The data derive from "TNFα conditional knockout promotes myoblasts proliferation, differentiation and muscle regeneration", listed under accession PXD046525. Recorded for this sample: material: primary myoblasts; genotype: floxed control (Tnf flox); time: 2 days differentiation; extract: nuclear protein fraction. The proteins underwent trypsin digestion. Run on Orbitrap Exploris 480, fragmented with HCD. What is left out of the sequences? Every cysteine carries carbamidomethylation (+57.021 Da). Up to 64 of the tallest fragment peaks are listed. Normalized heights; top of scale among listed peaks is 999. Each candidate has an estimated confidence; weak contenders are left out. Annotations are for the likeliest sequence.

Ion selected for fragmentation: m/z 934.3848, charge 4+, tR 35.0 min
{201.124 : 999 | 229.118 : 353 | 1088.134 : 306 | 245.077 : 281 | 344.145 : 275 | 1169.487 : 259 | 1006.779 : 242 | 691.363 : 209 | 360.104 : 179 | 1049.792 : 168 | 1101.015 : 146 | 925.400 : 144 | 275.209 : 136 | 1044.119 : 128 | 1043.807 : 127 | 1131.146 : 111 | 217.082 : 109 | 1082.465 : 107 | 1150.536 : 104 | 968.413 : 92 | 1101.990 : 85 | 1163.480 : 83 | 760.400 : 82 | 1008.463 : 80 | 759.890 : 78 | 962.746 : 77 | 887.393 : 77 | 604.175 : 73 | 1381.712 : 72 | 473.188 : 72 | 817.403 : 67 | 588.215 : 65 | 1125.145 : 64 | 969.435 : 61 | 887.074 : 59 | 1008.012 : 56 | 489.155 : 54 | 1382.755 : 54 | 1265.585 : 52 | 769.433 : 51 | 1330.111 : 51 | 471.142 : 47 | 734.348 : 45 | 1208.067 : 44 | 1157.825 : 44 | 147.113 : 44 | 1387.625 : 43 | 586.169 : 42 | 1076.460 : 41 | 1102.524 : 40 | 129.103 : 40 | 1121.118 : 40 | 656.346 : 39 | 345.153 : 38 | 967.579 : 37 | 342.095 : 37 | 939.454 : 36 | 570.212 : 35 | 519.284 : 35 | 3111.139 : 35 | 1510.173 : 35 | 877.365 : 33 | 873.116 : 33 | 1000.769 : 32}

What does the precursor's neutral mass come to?
3733.510 Da, from (m/z − 1.00728) × 4.

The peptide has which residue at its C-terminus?
Lysine, K.

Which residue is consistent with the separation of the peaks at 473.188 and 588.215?
For a gap of 115.027, the match is aspartate (D), with residue mass 115.027.

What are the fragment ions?
147.113 [y1], 275.209 [y2], 519.284 [y4], 656.346 [y5], 769.433 [y6], 1381.712 [y12], 691.363 [y12++], 759.890 [y13++], 817.403 [y14++], 939.454 [y16++], 1101.015 [y19++], 734.348 [y19+++], 1150.536 [y20++], 1208.067 [y21++], 1265.585 [y22++], 887.074 [y23+++], 925.400 [y24+++], 968.413 [y25+++], 1088.134 [y28+++], 1131.146 [y29+++], 1169.487 [y30+++], 229.118 [b2], 344.145 [b3], 473.188 [b4], 588.215 [b5], 129.103 [y1-H2O], 570.212 [b5-H2O], 201.124 [a2], 217.082 [internal DE-CO], 245.077 [internal DE], 342.095 [internal DED-H2O], 360.104 [internal DED]

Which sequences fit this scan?
DLDEDEDEDEDDVGEHEDDHPGMEVVLHEDKK, 99%